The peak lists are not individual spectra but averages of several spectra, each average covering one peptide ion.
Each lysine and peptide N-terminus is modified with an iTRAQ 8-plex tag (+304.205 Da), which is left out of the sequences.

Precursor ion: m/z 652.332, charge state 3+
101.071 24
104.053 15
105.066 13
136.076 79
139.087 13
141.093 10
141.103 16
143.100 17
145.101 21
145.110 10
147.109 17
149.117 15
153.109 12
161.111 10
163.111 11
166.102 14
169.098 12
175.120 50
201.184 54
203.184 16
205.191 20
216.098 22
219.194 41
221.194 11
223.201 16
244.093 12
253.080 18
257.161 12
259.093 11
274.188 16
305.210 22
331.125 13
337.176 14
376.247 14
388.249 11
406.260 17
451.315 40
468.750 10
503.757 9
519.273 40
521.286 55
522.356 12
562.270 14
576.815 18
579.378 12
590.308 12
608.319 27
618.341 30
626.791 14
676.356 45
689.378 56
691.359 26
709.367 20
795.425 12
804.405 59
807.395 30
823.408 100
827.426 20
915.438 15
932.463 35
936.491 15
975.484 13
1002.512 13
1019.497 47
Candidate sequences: {"TDSTNLSQDAVNMVR": 0.99}
Mods: only the fixed ones; Elemental formula: C72[13C]7H135N24[15N]O30S; Backbone bonds with an ion: 13 of 14; Protein: DNA topoisomerase 1 (topA, P06612); Residues: 322-336; Organism: Escherichia coli; Residues the ladder does not order: N12-M13
Annotated peaks:
101.071  immonium Q
104.053  immonium M
175.120  y1
216.098  TN internal
244.093  QD internal
257.161  y2-NH3
274.188  y2
305.210  cleaved tag
331.125  SQD internal
406.260  b1
519.273  y4
521.286  b2
590.308  b3-H2O
608.319  b3
618.341  y5
689.378  y6
691.359  b4-H2O
709.367  b4
795.425  a5
804.405  y7
823.408  b5
915.438  y8-NH3
932.463  y8
936.491  b6
1019.497  y9

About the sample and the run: The biological material was derived from Escherichia coli. Fragmentation: HCD.